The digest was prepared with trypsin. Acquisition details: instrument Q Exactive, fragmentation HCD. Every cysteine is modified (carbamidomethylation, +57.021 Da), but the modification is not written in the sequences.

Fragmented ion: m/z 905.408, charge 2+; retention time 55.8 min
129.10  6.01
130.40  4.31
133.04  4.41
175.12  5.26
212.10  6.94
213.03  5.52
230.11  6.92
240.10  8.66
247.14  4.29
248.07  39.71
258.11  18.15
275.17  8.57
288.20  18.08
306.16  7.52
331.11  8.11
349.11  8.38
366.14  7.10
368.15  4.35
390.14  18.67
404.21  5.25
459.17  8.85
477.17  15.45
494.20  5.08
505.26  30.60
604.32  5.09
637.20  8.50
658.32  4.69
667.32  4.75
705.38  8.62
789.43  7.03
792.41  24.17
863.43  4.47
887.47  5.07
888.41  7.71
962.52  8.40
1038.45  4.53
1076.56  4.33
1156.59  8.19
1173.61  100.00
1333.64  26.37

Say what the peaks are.
275.17 -> y3+ +GAK | 404.21 -> y4+ +E | 505.26 -> y5+ +T | 604.32 -> y6+ +V | 705.38 -> y7+ +T | 792.41 -> y8+ +S | 962.52 -> y10+ +GL | 1076.56 -> y11+ +N | 1173.61 -> y12+ +P | 1333.64 -> y13+ +C | 667.32 -> y13++ | 248.07 -> b2+ +SC | 349.11 -> b3+ +T | 477.17 -> b4+ +Q | 637.20 -> b5+ +C | 129.10 -> y1-H2O+ | 887.47 -> y9-H2O+ | 1156.59 -> y12-NH3+ | 658.32 -> y13-H2O++ | 331.11 -> b3-H2O+ | 459.17 -> b4-H2O+ | 212.10 -> int PN | 230.11 -> int TQ | 240.10 -> int EGA-H2O | 258.11 -> int EGA | 390.14 -> int CTQ | 133.04 -> immonium C(cam)

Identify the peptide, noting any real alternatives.
SCTQCPNGLSTVTEGAK
How sure: 0.99

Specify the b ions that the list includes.
b2, b3, b4 and b5.

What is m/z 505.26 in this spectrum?
m/z 505.26 represents y5+, namely the last 5 residues (TEGAK), charge 1+.

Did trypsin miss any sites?
Zero.